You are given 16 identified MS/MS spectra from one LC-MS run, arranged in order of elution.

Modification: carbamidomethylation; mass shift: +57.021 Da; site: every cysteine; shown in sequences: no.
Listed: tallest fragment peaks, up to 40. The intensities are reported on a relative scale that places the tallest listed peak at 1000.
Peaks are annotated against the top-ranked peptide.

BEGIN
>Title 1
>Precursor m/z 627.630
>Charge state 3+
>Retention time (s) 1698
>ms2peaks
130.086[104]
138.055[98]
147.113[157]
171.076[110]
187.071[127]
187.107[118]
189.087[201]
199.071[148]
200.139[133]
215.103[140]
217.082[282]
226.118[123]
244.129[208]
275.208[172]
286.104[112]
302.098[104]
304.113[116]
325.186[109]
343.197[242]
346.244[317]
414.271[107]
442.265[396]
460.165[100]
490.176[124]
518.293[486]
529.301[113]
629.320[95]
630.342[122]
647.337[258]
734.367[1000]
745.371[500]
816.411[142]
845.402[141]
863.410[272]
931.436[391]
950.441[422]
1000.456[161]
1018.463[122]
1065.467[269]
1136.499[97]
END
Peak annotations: 147.113 (y1 +K); 275.208 (y2 +K); 346.244 (y3 +A); 518.293 (y5 +GD); 647.337 (y6 +E); 734.367 (y7 +S); 863.410 (y8 +E); 950.441 (y9 +S); 1065.467 (y10 +D); 1136.499 (y11 +A); 244.129 (b2 +KD); 343.197 (b3 +V); 442.265 (b4 +V); 529.301 (b5 +S); 630.342 (b6 +T); 745.371 (b7 +D); 816.411 (b8 +A); 931.436 (b9 +D); 1018.463 (b10 +S); 130.086 (y1-NH3); 629.320 (y6-H2O); 845.402 (y8-H2O); 226.118 (b2-H2O); 325.186 (b3-H2O); 1000.456 (b10-H2O); 414.271 (a4); 171.076 (int ST-H2O); 187.071 (int DA); 187.107 (int VS); 189.087 (int ST); 199.071 (int TD-H2O); 200.139 (int AK); 215.103 (int DV); 217.082 (int TD); 286.104 (int STD-H2O); 302.098 (int DAD); 304.113 (int STD)
Best match: KDVVSTDADSESEGDAKK
Chance of being right: 0.99
Molecular formula: C75H125N21O35

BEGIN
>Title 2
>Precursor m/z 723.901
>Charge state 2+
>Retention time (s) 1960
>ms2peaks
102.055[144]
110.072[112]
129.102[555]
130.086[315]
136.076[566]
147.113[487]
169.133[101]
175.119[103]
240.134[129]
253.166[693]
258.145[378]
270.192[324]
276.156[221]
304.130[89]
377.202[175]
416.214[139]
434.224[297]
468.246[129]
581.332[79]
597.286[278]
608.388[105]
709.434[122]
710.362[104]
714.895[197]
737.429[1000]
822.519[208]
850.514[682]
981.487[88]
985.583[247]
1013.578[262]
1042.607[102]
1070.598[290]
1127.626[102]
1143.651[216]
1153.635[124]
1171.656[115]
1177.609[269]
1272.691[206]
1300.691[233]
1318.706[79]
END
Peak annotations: 147.113 (y1 +K); 276.156 (y2 +E); 377.202 (y3 +T); 434.224 (y4 +G); 597.286 (y5 +Y); 981.487 (y9); 1177.609 (y11 +PV); 270.192 (b2 +LR); 608.388 (b6); 737.429 (b7 +E); 850.514 (b8 +I); 1013.578 (b9 +Y); 1070.598 (b10 +G); 1171.656 (b11 +T); 1300.691 (b12 +E); 129.102 (y1-H2O); 130.086 (y1-NH3); 258.145 (y2-H2O); 416.214 (y4-H2O); 253.166 (b2-NH3); 1153.635 (b11-H2O); 709.434 (a7); 822.519 (a8); 985.583 (a9); 1042.607 (a10); 1143.651 (a11); 1272.691 (a12); 714.895 (precursor-H2O++); 468.246 (int PVAAE); 581.332 (int PVAAEI); 102.055 (E immonium); 136.076 (Y immonium)
Best match: LRPVAAEIYGTEK
Chance of being right: 0.99
Molecular formula: C65H107N17O20

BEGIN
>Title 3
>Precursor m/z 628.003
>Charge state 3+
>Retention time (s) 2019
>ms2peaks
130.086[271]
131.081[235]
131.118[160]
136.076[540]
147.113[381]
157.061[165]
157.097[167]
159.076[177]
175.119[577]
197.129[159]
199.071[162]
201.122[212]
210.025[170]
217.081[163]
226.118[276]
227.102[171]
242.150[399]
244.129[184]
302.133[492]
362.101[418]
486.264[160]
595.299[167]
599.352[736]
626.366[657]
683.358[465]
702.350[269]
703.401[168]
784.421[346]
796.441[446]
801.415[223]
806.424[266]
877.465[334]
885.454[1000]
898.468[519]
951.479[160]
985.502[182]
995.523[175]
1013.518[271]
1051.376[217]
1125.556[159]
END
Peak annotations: 147.113 (y1 +K); 599.352 (y5); 801.415 (y7 +SD); 898.468 (y8 +P); 985.502 (y9 +S); 877.465 (y16++); 784.421 (b7); 130.086 (y1-NH3)
Best match: KVGELQELSPSDPQVQK
Chance of being right: 0.90
Molecular formula: C81H136N22O29

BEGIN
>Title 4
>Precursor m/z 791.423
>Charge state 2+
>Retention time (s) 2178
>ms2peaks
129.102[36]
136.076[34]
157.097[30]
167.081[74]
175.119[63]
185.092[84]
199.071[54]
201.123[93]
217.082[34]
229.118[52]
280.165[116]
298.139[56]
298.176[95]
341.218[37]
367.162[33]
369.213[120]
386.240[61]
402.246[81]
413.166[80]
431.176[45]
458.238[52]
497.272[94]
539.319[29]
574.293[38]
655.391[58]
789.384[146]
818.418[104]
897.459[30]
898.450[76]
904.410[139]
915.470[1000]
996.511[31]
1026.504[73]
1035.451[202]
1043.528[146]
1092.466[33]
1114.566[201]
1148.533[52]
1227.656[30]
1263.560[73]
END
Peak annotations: 175.119 (y1 +R); 402.246 (y4 +GVA); 818.418 (y8); 915.470 (y9 +P); 458.238 (y9++); 1043.528 (y10 +Q); 1114.566 (y11 +A); 1227.656 (y12 +L); 539.319 (b6); 897.459 (y9-H2O); 898.450 (y9-NH3); 1026.504 (y10-NH3); 129.102 (int GV-CO); 157.097 (int GV); 167.081 (int PS-H2O); 185.092 (int PS); 201.123 (int SL); 280.165 (int PSL-H2O); 298.176 (int PSL); 369.213 (int APSL); 497.272 (int PSLAQ)
Best match: VAPSLAQPPMTSGVAR
Chance of being right: 0.90
Molecular formula: C68H116N20O21S

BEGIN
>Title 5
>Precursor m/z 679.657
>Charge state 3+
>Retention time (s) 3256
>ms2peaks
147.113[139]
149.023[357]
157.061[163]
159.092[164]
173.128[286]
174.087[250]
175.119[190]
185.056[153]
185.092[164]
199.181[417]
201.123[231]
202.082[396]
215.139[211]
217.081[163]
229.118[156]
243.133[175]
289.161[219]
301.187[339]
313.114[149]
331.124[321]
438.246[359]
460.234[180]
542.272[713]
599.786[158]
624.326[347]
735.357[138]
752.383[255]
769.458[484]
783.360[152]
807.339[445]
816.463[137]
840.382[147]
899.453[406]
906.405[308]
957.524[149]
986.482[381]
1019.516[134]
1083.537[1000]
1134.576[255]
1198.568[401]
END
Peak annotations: 175.119 (y1 +R); 289.161 (y2 +N); 807.339 (y7); 906.405 (y8 +V)
Best match: YLQQPDCLLVGTNMDNR
Chance of being right: 0.90
Molecular formula: C85H137N25O29S2

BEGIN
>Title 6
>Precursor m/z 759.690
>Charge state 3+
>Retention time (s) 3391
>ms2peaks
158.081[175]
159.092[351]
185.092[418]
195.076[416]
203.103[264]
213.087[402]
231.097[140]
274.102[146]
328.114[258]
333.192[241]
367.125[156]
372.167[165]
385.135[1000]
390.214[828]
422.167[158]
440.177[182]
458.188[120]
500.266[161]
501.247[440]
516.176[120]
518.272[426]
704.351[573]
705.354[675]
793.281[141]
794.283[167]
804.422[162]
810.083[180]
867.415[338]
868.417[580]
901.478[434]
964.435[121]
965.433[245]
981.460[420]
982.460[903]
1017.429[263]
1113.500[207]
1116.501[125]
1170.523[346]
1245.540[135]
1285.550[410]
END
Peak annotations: 804.422 (y7); 901.478 (y8 +P); 231.097 (b2 +TE); 1017.429 (b10); 1116.501 (b11 +V); 1245.540 (b12 +E); 213.087 (b2-H2O); 203.103 (a2); 159.092 (W immonium)
Best match: TETASHTSMAVEMPGELTWAK
Chance of being right: 0.90
Molecular formula: C97H153N25O34S2

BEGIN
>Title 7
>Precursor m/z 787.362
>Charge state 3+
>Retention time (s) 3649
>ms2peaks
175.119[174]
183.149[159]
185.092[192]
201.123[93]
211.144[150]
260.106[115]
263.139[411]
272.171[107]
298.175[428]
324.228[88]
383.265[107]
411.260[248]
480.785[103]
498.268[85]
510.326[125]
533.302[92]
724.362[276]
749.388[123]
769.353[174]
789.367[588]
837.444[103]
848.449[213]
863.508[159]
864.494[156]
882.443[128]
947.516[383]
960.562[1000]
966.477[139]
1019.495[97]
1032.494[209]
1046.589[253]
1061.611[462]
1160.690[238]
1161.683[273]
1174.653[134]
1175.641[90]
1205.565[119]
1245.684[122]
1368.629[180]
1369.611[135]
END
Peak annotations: 769.353 (y6); 882.443 (y7 +L); 1019.495 (y8 +H); 1205.565 (y10 +AD); 1368.629 (y11 +Y); 211.144 (b2 +LP); 298.175 (b3 +S); 183.149 (a2)
Best match: LPSGNCYSIYADHLNMDYVK
Chance of being right: 0.90
Molecular formula: C104H154N26O33S2
Likely interfering peptide: SPLLVTPPGPLPQVR, 2+, precursor 785.97. Ions: 175.119 (y1); 185.092 (b2); 411.260 (b4); 510.326 (b5); 863.508 (y8); 960.562 (y9); 1061.611 (y10)

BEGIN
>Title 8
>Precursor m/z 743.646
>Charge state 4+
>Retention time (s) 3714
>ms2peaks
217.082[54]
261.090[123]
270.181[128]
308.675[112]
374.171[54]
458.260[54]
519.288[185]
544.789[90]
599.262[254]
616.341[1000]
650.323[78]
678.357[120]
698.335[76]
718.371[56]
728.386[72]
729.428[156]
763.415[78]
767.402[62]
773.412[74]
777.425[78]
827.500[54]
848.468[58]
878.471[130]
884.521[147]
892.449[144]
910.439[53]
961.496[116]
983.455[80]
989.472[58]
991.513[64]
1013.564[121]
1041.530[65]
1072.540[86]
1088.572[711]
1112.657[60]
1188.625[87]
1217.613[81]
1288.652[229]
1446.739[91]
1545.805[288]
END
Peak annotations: 519.288 (y5); 616.341 (y6 +P); 308.675 (y6++); 729.428 (y7 +L); 763.415 (y15++); 458.260 (b5); 773.412 (b8 +VES); 1446.739 (b15); 1545.805 (b16 +V); 878.471 (b18++ +PI); 1072.540 (b22++); 217.082 (int ES); 270.181 (int GLV)
Best match: TSGLVVESGHGVSHVVPISEGDVLPGLSSR
Chance of being right: 0.90
Molecular formula: C128H211N37O44

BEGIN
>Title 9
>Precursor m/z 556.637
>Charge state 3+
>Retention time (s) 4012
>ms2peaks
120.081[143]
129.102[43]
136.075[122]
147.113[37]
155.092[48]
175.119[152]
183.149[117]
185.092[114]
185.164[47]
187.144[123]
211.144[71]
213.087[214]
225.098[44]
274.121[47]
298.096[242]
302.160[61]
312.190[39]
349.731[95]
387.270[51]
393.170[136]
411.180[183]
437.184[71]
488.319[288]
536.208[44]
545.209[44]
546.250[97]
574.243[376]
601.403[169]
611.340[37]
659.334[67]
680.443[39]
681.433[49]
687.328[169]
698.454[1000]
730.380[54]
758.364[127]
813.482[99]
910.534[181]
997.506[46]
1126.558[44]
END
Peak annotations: 175.119 (y1 +R); 387.270 (y3 +VL); 488.319 (y4 +T); 601.403 (y5 +L); 698.454 (y6 +P); 349.731 (y6++); 813.482 (y7 +D); 910.534 (y8 +P); 298.096 (b2 +HC); 411.180 (b3 +L); 574.243 (b4 +Y); 687.328 (b5 +I); 758.364 (b6 +A); 680.443 (y6-H2O); 681.433 (y6-NH3); 393.170 (b3-H2O); 546.250 (a4); 659.334 (a5); 183.149 (int PL-CO); 185.092 (int PD-CO); 211.144 (int PL); 213.087 (int PD); 274.121 (int CL); 312.190 (int PLT); 437.184 (int CLY); 136.075 (Y immonium)
Best match: HCLYIAPDPLTVLR
Chance of being right: 0.99
Molecular formula: C76H122N20O20S

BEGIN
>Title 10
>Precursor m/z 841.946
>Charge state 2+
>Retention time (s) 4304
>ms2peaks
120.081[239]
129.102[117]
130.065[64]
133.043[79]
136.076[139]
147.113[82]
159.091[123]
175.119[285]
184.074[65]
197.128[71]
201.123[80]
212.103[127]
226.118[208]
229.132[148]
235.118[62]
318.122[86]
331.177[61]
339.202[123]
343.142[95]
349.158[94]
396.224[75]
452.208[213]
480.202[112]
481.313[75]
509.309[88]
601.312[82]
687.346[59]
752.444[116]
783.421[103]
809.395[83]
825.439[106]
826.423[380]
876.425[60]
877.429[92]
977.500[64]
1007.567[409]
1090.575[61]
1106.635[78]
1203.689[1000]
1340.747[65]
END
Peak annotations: 175.119 (y1 +R); 1007.567 (y8); 1106.635 (y9 +V); 1203.689 (y10 +P); 1340.747 (y11 +H); 343.142 (b3 +MPN); 480.202 (b4 +H); 452.208 (a4); 197.128 (int PV); 212.103 (int PN); 235.118 (int HP); 120.081 (F immonium)
Best match: MPNHPVPNFLLTFR
Chance of being right: 0.90
Molecular formula: C79H119N21O18S

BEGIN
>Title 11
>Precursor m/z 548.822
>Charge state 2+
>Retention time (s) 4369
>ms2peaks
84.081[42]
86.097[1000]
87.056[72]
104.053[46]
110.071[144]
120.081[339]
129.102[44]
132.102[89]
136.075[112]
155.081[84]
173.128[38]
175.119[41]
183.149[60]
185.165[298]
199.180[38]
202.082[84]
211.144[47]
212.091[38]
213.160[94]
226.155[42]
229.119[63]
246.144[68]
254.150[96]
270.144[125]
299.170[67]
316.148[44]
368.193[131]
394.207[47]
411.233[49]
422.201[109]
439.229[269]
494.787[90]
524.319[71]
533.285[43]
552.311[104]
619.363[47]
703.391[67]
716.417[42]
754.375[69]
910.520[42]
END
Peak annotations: 132.102 (y1 +L); 246.144 (y2 +N); 213.160 (b2 +VL); 229.119 (y2-NH3); 316.148 (y3-NH3); 185.165 (a2); 254.150 (int PGV); 299.170 (int NAL); 368.193 (int PGVN); 439.229 (int PGVNA); 552.311 (int PGVNAL); 86.097 (L/I immonium); 87.056 (N immonium)
Best match: VLPGVNALSNL
Chance of being right: 0.90
Molecular formula: C49H85N13O15

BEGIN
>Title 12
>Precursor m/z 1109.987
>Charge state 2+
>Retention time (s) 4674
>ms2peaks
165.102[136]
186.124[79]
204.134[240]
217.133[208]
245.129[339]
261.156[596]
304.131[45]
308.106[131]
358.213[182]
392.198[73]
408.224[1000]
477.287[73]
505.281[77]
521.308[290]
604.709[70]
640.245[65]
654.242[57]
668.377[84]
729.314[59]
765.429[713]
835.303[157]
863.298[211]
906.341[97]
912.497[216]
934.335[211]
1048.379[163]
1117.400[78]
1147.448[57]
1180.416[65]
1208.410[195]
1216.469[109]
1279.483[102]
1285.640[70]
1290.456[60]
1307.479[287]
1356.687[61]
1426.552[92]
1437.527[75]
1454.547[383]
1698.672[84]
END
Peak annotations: 204.134 (y2 +GK); 261.156 (y3 +G); 408.224 (y4 +F); 521.308 (y5 +I); 668.377 (y6 +F); 765.429 (y7 +P); 912.497 (y8 +F); 1285.640 (y11 +NCV); 1356.687 (y12 +A); 308.106 (b2 +FC); 863.298 (b7); 934.335 (b8 +A); 1048.379 (b9 +N); 1208.410 (b10 +C); 604.709 (b10++); 1307.479 (b11 +V); 654.242 (b11++); 1454.547 (b12 +F); 1698.672 (b14 +PF); 186.124 (y2-H2O); 1290.456 (b11-NH3); 1437.527 (b12-NH3); 835.303 (a7); 906.341 (a8); 1180.416 (a10); 1279.483 (a11); 1426.552 (a12); 217.133 (int FP-CO); 245.129 (int FP); 358.213 (int PFI); 392.198 (int FPF); 505.281 (int FPFI)
Best match: FCSESDHANCVFPFIFGGK
Chance of being right: 0.99
Molecular formula: C100H139N25O29S2

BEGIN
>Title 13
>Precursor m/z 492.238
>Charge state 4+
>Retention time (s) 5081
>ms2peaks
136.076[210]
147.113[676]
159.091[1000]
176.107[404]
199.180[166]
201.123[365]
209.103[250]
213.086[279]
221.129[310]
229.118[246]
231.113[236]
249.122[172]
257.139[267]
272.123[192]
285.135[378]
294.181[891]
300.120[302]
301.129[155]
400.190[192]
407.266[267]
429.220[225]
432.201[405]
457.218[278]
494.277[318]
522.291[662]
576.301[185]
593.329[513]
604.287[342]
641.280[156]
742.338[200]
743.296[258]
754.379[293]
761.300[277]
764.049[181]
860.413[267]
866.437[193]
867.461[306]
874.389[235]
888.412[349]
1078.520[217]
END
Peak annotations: 147.113 (y1 +K); 294.181 (y2 +F); 407.266 (y3 +L); 522.291 (y4 +D); 593.329 (y5 +A); 866.437 (y7 +SW); 1078.520 (y9 +PD); 249.122 (b2 +FT); 457.218 (b4 +AH); 604.287 (b5 +F); 888.412 (b7 +FH); 576.301 (y5-NH3); 231.113 (b2-H2O); 221.129 (a2); 429.220 (a4); 860.413 (a7); 201.123 (int DL-CO); 209.103 (int AH); 213.086 (int PD); 229.118 (int DL); 257.139 (int HF-CO); 285.135 (int HF); 300.120 (int PDS); 432.201 (int HFF); 159.091 (W immonium)
Best match: FTAHFFHPDSWADLFK
Chance of being right: 0.99
Molecular formula: C97H124N22O23

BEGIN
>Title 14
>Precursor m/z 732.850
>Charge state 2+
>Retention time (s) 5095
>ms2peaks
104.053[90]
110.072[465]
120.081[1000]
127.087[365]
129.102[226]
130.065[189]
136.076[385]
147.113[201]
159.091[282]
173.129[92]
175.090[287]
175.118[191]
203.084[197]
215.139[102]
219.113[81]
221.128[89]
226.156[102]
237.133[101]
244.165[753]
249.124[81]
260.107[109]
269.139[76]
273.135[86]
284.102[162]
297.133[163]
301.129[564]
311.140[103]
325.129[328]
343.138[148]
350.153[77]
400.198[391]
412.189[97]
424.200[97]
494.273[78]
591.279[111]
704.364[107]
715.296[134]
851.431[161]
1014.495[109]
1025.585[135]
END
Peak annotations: 147.113 (y1 +K); 244.165 (y2 +P); 591.279 (y5 +TMD); 704.364 (y6 +L); 851.431 (y7 +F); 1014.495 (y8 +Y); 203.084 (b2 +AM); 350.153 (b3 +F); 129.102 (y1-H2O); 226.156 (y2-H2O); 175.090 (a2); 215.139 (int LT); 221.128 (int FT-CO); 249.124 (int FT); 311.140 (int YF); 412.189 (int FTY); 104.053 (M immonium); 120.081 (F immonium); 136.076 (Y immonium)
Best match: AMFTYFLTMDPK
Chance of being right: 0.99
Molecular formula: C69H101N13O18S2

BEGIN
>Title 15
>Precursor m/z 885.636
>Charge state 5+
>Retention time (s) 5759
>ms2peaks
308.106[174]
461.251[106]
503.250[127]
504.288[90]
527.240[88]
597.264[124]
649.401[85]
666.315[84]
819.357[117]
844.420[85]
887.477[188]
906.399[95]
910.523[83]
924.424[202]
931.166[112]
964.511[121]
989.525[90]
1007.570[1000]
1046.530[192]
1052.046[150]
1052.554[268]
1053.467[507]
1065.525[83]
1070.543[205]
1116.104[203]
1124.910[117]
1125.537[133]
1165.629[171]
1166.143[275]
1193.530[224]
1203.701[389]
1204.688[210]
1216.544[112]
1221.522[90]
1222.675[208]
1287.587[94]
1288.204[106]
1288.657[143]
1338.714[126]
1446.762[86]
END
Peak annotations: 649.401 (y5); 910.523 (y7 +NF); 1007.570 (y8 +P); 504.288 (y8++); 1203.701 (y10 +PV); 1052.046 (y17++); 1116.104 (y18++ +K); 1165.629 (y19++ +V); 1046.530 (y26+++); 308.106 (b2 +FC); 924.424 (b7); 1053.467 (b8 +E); 527.240 (b8++); 1216.544 (b9 +Y); 1287.587 (b10 +A); 503.250 (int PYLE); 666.315 (int PYLEY); 1052.554 (y17++ iso1)
Best match: FCDKPYLEYASCTNTMIVKYTRMPNHPVPNFLLTFR
Chance of being right: 0.90
Molecular formula: C201H303N51O54S4

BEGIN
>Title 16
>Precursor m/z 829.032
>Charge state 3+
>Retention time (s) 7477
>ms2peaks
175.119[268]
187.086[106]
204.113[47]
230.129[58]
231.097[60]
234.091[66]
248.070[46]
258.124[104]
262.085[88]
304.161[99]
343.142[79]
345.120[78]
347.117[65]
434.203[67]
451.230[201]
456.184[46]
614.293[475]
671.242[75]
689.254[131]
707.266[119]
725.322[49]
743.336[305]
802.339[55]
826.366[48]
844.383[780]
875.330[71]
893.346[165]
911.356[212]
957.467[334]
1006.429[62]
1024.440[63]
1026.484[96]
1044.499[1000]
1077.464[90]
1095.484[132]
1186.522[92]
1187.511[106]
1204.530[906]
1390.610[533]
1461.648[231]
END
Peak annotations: 175.119 (y1 +R); 304.161 (y2 +E); 451.230 (y3 +F); 614.293 (y4 +Y); 743.336 (y5 +E); 844.383 (y6 +T); 957.467 (y7 +L); 1044.499 (y8 +S); 1204.530 (y9 +C); 1390.610 (y10 +W); 1461.648 (y11 +A); 262.085 (b2 +CT); 707.266 (b7); 911.356 (b9 +FG); 1024.440 (b10 +L); 1095.484 (b11 +A); 434.203 (y3-NH3); 725.322 (y5-H2O); 826.366 (y6-H2O); 1026.484 (y8-H2O); 1186.522 (y9-H2O); 1187.511 (y9-NH3); 345.120 (b3-H2O); 689.254 (b7-H2O); 893.346 (b9-H2O); 1006.429 (b10-H2O); 1077.464 (b11-H2O); 234.091 (a2); 230.129 (int AW-CO); 231.097 (int TE); 248.070 (int CS); 258.124 (int AW); 347.117 (int WC)
Best match: CTTEGSAFGLAWCSLTEYFER
Chance of being right: 0.99
Molecular formula: C109H157N27O36S2

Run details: The sample material stems from Ovis aries. Washed sperm lysed in urea buffer, acetone-precipitated, reduced with DTT, alkylated with iodoacetamide, trypsin digested, C18 desalted; nano-UHPLC C18 with 170 min gradient, Q Exactive Plus, positive-mode DDA top-20 HCD, technical duplicates. The sample: strain: hair sheep. Enzymatic digestion was performed using trypsin. Note that the instrument was Q Exactive Plus.